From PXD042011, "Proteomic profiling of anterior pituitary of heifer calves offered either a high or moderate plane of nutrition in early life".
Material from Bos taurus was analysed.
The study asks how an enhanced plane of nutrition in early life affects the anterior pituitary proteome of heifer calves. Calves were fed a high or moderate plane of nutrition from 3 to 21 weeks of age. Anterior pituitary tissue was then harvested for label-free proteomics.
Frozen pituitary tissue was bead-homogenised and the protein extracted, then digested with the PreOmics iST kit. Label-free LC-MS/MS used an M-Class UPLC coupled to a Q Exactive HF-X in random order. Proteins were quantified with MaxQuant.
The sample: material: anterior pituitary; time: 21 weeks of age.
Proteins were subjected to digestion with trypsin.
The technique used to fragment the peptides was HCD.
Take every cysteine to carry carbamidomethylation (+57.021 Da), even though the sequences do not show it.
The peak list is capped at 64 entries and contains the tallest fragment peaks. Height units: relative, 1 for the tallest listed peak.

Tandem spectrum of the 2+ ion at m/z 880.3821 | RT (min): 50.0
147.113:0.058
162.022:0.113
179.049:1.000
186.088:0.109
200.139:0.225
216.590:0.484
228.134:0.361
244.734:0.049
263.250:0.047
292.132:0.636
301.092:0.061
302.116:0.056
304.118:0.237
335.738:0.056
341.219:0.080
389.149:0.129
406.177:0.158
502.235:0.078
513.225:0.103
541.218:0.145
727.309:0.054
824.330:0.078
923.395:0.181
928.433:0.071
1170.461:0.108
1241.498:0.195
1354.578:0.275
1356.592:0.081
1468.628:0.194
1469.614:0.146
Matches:
  GQMSHPGEVCSALNLC, probability 0.99
Mods: only the fixed ones
Chemical formula: C70H114N22O25S3
Calculated monoisotopic mass: 1758.7488 Da
Precursor error: +0.5 ppm
Share of listed intensity explained: 74%
Precursor neutral mass: 1758.750 Da
Termini: one end was not made by the enzyme
Fragment matches:
- 179.05: y1
- 186.09: b2
- 200.14: LN-CO internal
- 228.13: LN internal
- 292.13: y2
- 341.22: LNL internal
- 389.15: y3-NH3
- 406.18: y3
- 502.24: y4-NH3
- 513.23: a5
- 541.22: b5
- 824.33: b8
- 923.40: b9
- 1170.46: b11
- 1241.50: b12
- 1354.58: b13
- 1356.59: y12
- 1468.63: b14